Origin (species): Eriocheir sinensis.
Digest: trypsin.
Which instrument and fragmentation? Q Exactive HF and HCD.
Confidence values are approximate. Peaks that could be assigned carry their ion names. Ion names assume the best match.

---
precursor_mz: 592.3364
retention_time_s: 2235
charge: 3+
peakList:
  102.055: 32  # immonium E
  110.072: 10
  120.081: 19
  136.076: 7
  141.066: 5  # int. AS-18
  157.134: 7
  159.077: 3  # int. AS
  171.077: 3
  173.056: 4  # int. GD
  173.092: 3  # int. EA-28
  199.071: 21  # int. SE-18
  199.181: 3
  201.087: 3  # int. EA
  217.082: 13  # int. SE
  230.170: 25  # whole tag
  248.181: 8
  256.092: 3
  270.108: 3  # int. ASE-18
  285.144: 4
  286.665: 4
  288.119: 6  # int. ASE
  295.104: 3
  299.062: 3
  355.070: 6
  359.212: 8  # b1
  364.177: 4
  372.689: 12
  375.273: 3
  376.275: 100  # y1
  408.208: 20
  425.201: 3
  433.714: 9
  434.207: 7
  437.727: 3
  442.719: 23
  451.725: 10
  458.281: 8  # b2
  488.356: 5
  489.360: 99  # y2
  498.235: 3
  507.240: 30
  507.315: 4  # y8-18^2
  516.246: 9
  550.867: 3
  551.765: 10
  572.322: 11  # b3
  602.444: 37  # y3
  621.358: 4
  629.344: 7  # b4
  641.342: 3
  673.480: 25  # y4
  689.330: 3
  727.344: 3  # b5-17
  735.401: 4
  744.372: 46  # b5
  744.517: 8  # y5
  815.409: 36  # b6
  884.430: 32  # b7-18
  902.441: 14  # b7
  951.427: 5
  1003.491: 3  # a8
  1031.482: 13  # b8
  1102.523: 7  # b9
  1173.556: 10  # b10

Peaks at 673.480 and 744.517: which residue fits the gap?
The step is 71.037; alanine (A) has residue mass 71.037 and matches it.

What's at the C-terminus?
Lysine (K).

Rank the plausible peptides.
* [+229.1629]-EVNGDASEAALLK[+229.1629] | high, 99%

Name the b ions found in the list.
b1, b2, b3, b4, b5, b6, b7, b8, b9 and b10.

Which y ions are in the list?
y1, y2, y3, y4 and y5.